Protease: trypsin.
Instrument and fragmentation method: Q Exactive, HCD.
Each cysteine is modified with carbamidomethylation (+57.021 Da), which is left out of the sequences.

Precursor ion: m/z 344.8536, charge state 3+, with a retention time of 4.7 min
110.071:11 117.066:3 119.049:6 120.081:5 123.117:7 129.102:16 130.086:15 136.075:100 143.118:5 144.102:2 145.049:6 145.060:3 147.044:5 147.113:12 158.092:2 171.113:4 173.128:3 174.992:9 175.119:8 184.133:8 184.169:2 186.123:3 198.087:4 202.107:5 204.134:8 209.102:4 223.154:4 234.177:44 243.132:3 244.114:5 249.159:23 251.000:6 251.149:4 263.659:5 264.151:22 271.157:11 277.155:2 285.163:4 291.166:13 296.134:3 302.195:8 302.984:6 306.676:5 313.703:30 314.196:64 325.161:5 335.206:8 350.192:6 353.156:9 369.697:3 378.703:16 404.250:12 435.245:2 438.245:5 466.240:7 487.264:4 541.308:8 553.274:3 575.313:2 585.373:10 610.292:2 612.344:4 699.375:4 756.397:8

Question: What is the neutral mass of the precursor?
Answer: That works out to 1031.539 Da: (m/z − 1.00728) × 3.

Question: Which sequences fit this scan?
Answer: YLGSAHISGK
Match probability: 0.99

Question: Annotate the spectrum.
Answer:
110.071  H immonium
117.066  internal GS-CO
129.102  y1-H2O
130.086  y1-NH3
136.075  Y immonium
143.118  internal LG-CO
145.060  internal GS
147.113  y1
171.113  internal LG
186.123  y2-H2O
204.134  y2
209.102  internal AH
223.154  internal HI-CO
249.159  a2
251.149  internal HI
271.157  y5++
277.155  b2
291.166  y3
296.134  internal SAH
306.676  y6++
350.192  y7++
353.156  internal GSAH
369.697  y8-H2O++
378.703  y8++
404.250  y4
435.245  y9++
541.308  y5
612.344  y6
699.375  y7
756.397  y8

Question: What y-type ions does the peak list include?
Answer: y1, y2, y3, y4, y5, y6, y7, y8 and y9.